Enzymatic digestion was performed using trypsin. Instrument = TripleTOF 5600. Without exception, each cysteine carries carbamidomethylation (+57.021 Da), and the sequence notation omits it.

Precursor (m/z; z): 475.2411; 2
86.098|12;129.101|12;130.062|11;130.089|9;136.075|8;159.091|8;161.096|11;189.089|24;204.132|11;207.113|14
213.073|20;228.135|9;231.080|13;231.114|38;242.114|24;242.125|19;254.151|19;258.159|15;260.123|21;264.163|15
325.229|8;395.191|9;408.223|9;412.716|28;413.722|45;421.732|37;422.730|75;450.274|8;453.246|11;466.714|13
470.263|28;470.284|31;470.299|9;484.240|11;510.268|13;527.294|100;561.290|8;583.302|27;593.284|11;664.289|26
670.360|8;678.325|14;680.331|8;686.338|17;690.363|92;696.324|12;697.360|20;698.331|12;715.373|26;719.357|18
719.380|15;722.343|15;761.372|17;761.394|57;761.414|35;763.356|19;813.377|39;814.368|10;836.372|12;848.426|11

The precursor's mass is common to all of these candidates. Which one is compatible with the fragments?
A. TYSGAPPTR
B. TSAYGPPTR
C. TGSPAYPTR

Choice B, TSAYGPPTR. Ion types: b and y; matched: 2 for A, 7 for B and 1 for C.

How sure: secure
Fragment matches: 136.075 -> imm Y, 189.089 -> b2, 242.114 -> b3-H2O, 258.159 -> y2-H2O, 260.123 -> b3, 453.246 -> y4-NH3, 470.263 -> y4, 510.268 -> y5-NH3, 527.294 -> y5, 690.363 -> y6, 761.394 -> y7, 848.426 -> y8